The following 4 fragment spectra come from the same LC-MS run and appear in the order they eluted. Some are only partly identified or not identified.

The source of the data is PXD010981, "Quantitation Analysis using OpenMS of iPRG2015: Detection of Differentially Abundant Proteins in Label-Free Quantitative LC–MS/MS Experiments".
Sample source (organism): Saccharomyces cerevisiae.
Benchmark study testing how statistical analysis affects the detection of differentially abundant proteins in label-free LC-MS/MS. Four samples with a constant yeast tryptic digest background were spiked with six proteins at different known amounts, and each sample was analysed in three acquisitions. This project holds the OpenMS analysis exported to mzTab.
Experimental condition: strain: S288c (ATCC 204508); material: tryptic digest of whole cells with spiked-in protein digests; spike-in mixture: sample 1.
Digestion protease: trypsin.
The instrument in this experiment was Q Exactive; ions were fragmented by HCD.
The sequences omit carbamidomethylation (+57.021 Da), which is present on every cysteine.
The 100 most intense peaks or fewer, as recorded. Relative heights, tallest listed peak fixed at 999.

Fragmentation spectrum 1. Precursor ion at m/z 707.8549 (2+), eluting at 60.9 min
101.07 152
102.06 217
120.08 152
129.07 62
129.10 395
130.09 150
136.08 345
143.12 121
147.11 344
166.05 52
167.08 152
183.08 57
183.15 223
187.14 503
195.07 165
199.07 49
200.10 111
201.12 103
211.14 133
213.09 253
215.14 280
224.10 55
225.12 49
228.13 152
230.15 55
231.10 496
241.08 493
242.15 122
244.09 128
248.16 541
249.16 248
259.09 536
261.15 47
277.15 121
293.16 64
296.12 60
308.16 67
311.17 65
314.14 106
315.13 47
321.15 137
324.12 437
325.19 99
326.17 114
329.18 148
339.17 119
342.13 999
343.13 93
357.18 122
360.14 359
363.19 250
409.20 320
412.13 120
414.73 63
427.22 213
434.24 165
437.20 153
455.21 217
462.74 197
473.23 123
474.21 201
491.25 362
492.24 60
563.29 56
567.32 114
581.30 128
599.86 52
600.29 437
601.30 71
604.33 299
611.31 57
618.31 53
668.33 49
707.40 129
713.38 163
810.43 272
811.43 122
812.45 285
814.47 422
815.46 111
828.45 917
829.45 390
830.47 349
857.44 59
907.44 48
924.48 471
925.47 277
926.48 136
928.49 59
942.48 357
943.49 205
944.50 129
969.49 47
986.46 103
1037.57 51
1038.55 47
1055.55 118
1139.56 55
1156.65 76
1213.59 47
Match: unknown
Measured neutral mass: 1413.695 Da

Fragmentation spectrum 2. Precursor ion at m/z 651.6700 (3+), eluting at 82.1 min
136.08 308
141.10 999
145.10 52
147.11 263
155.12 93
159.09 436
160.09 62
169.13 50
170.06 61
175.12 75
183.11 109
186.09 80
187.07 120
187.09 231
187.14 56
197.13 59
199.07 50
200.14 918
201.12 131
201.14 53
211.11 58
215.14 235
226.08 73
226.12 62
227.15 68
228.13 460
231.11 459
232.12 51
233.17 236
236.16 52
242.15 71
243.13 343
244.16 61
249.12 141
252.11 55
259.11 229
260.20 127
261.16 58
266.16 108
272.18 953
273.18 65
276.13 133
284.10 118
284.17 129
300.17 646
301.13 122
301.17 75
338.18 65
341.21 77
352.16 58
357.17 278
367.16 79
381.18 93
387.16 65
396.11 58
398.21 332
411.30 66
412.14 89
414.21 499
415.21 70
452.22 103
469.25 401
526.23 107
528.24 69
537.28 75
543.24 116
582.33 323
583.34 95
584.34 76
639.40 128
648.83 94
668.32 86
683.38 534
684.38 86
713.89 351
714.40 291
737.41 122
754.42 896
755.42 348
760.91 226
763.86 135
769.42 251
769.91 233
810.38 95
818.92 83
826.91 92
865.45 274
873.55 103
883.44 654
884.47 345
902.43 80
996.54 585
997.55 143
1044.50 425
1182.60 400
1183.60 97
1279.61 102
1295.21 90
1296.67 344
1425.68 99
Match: not identified
Measured neutral mass: 1951.988 Da

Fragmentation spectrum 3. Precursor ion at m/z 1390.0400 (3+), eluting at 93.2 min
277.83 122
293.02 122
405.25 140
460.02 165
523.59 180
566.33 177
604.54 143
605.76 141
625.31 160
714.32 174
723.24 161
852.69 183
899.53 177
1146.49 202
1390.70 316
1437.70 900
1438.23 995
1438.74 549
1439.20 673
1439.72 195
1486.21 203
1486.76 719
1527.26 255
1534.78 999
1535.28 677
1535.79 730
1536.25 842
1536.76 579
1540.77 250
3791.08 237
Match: not identified
Measured neutral mass: 4167.098 Da

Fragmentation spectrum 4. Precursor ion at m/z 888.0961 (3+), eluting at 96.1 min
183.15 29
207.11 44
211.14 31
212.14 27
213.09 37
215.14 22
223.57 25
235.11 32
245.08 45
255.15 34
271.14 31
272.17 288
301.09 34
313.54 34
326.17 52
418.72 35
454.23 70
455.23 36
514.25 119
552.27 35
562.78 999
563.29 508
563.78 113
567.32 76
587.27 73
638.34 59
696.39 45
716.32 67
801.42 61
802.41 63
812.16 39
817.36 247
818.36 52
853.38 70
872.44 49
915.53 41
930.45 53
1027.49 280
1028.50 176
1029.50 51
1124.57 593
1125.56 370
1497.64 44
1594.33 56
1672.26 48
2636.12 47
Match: unassigned
Measured neutral mass: 2661.266 Da